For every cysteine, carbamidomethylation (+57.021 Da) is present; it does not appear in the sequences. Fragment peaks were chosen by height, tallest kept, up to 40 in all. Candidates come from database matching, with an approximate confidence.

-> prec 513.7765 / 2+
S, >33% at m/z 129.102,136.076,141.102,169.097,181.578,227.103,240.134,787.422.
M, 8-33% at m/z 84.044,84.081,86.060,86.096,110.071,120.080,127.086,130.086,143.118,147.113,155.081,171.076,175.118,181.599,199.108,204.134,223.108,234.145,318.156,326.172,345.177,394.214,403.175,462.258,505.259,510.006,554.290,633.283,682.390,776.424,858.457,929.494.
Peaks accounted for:
y_1 +K 147.113
y_2 +S 234.145
y_4 +VE 462.258
y_7 +PEV 787.422
y_7++ 394.214
y_8 +A 858.457
y_9 +A 929.494
b_2 +PA 169.097
b_3 +A 240.134
y_1-H2O 129.102
y_1-NH3 130.086
y_3-H2O 345.177
a_2 141.102
parent-NH3++ 505.259
int PE-CO 199.108
int PE 227.103
int PEV 326.172
immonium E-H2O 84.044
immonium K-NH3 84.081
Candidates, best first: {"PAAPEVVESK": 0.99}
Molecular formula: C45H75N11O16 | Error: -0.9 ppm | Share of listed intensity explained: 62% | Cleavages seen: 6 of 9 | Protein's organism: Homo sapiens | Residues whose order the peaks leave open: P4-V6, V7-E8

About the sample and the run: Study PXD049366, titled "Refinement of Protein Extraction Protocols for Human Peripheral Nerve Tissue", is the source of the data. Material from Homo sapiens was analysed. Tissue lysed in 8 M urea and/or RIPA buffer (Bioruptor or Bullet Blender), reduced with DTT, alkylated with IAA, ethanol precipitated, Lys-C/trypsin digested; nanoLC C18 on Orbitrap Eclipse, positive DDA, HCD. Proteolytic enzyme: trypsin. Tandem mass spectra were obtained on Orbitrap Eclipse by means of HCD fragmentation.